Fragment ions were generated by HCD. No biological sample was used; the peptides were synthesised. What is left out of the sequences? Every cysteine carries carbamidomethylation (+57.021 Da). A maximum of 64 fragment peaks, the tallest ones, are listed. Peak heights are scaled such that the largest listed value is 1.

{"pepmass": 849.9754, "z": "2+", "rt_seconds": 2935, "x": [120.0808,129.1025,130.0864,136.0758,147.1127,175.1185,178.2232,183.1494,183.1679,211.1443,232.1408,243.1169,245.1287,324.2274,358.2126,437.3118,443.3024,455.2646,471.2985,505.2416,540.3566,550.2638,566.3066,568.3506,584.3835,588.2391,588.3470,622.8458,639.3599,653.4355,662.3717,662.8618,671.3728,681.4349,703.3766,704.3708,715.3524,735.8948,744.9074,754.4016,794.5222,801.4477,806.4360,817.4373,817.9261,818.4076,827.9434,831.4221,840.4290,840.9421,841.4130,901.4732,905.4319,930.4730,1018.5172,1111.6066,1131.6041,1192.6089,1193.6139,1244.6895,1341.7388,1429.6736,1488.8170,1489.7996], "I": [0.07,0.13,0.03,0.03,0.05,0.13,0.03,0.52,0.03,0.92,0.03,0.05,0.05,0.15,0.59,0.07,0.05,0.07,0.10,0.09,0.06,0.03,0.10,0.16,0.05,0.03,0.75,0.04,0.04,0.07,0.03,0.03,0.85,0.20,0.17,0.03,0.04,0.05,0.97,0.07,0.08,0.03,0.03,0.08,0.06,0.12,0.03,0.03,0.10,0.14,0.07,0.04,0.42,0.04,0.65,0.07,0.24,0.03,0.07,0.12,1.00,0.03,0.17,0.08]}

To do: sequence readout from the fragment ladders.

The neutral mass of the precursor (m/z 849.9754, 2+) is 1697.936 Da.

Take water plus a proton (19.018) as the start and read the y series from the C-terminus:
y1 175.1185: +156.1007 = R
y? 588.3470: +413.2285 = a gap, left open
y? 703.3766: +115.0296 = D
y? 818.4076: +115.0310 = D
y? 905.4319: +87.0243 = S
y? 1018.5172: +113.0853 = L/I
y? 1131.6041: +113.0869 = L/I
y? 1244.6895: +113.0854 = L/I
y? 1341.7388: +97.0493 = P
y? 1488.8170: +147.0782 = F
From the final y ion to the full peptide (MH+): 210.13 = a gap that fits L/I + P (order open)

b series (read from the N-terminus; start 1.007, a proton):
b2 211.1443: +210.1370 = a gap that fits L/I + P (order open)
b3 358.2126: +147.0683 = F
b4 455.2646: +97.0520 = P
b5 568.3506: +113.0860 = L/I
b6 681.4349: +113.0843 = L/I
b7 794.5222: +113.0873 = L/I
b? 1111.6066: +317.0844 = a gap, left open

Together the steps give [210.1370 Da]FPLLLSDD[413.2285 Da]R, with each open stretch written as its mass. Leu and Ile weigh the same, so both are written L.

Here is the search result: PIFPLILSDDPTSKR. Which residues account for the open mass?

Gap 210.1370 -> PI (210.137)
Gap 413.2285 -> PTSK (413.227)
Total: 1697.935 Da calculated, 1697.936 Da from the precursor.

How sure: secure
Marked peaks: 120.0808 (immonium F) | 175.1185 (y1) | 183.1494 (a2) | 211.1443 (b2) | 245.1287 (int. FP) | 324.2274 (int. PLI) | 358.2126 (b3) | 437.3118 (int. PLIL) | 455.2646 (b4) | 471.2985 (int. IFPL) | 540.3566 (a5) | 566.3066 (y10++) | 568.3506 (b5) | 588.3470 (y5) | 622.8458 (y11++) | 653.4355 (a6) | 662.3717 (y12-H2O++) | 662.8618 (y12-NH3++) | 671.3728 (y12++) | 681.4349 (b6) | 703.3766 (y6) | 735.8948 (y13-H2O++) | 744.9074 (y13++) | 754.4016 (b14-NH3++) | 794.5222 (b7) | 801.4477 (y14++) | 818.4076 (y7) | 905.4319 (y8) | 1018.5172 (y9) | 1111.6066 (b10) | 1131.6041 (y10) | 1244.6895 (y11) | 1341.7388 (y12) | 1488.8170 (y13)